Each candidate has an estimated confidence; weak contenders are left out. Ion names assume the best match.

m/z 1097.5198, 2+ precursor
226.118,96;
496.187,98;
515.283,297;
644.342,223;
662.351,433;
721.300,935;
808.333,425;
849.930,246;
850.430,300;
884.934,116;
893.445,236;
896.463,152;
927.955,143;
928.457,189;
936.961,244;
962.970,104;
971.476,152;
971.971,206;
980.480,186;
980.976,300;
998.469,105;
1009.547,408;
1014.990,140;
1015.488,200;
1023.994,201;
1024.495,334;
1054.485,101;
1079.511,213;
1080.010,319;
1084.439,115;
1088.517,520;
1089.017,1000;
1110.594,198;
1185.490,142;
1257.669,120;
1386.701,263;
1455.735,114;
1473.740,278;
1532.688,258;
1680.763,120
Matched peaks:
1089.02	precursor-18^2 isotope
721.30	y7
1088.52	precursor-18^2
662.35	b6
808.33	y8
1009.55	b9
1024.50	b19^2 isotope
850.43	b15^2 isotope
980.98	b18^2 isotope
515.28	b5
1473.74	b13
1386.70	b12
1532.69	y14
849.93	b15^2
936.96	b17^2
893.45	b16^2
644.34	b6-18
971.97	b18-17^2
1023.99	b19^2
1015.49	b19-17^2
1110.59	b10
928.46	b17-18^2 isotope
980.48	b18^2
896.46	b8
971.48	b18-18^2
927.96	b17-18^2
1185.49	y11
1014.99	b19-18^2
1257.67	b11
884.93	b16-17^2
1084.44	y10
1455.74	b13-18
998.47	y18^2
496.19	y5
226.12	int(PQ)
Best hit: PTTSKFPHLTFESPQSSSSE (prob. 0.99)
Formula: C96H144N24O35 | Backbone bonds with an ion: 14 of 19 | Order not fixed by the main ion series: P1-T2, T3-K5, P7-H8, P14-Q15

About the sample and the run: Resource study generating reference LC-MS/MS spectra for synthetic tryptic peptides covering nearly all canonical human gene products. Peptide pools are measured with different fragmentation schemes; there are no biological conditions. Conditions of this sample: run type: standard. Which fragmentation method? HCD. No biological sample was used; the peptides were synthesised.